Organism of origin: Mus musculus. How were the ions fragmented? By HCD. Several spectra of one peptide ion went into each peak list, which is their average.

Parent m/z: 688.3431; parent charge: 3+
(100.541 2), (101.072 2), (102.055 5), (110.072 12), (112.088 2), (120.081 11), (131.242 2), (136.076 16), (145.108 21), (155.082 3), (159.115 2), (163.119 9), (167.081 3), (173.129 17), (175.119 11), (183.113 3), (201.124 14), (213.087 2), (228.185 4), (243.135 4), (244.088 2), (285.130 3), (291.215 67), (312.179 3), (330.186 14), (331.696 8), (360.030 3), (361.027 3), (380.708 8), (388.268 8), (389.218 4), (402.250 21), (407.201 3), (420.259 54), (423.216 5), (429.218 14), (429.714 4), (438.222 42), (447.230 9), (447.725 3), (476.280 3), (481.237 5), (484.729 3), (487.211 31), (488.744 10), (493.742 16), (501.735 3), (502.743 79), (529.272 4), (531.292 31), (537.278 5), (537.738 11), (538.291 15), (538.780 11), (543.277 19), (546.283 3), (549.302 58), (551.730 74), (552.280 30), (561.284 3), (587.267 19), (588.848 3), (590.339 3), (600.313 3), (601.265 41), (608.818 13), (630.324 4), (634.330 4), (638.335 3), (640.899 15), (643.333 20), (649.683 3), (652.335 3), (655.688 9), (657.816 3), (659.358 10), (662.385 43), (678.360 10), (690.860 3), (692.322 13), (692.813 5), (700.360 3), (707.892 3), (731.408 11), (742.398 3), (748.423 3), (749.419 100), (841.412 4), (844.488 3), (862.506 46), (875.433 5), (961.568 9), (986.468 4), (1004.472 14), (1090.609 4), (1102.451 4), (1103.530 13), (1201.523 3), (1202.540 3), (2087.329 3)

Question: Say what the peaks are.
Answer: 291.215 y1, 420.259 y2, 549.302 y3, 662.385 y4, 331.696 y4^2+, 749.419 y5, 862.506 y6, 961.568 y7, 1090.609 y8, 590.339 b4, 487.211 b7^2+, 1102.451 b8, 551.730 b8^2+, 1201.523 b9, 601.265 b9^2+, 657.816 b10^2+, 402.250 y2-18, 531.292 y3-18, 731.408 y5-18, 844.488 y6-18, 659.358 b5-98, 330.186 b5-98^2+, 380.708 b6-98^2+, 875.433 b7-98, 438.222 b7-98^2+, 1004.472 b8-98, 502.743 b8-98^2+, 552.280 b9-98^2+, 608.818 b10-98^2+, 652.335 b11-98^2+, 692.322 b11-18^2+, 692.813 b11-17^2+, 655.688 parent-98^3+, 173.129 internal LS-28, 183.113 internal LS-18, 201.124 internal LS, 243.135 internal LE, 102.055 immonium E, 112.088 immonium R-17, 145.108 cleaved tag, 1202.540 b9 isotope

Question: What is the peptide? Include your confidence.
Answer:
1. [+144.1021]-TRTSS[+79.9663]TDEVLSLEEK[+144.1021]	probable
2. [+144.1021]-T[+79.9663]RTSSTDEVLSLEEK[+144.1021]	outside chance
These differ only in where the modification sits.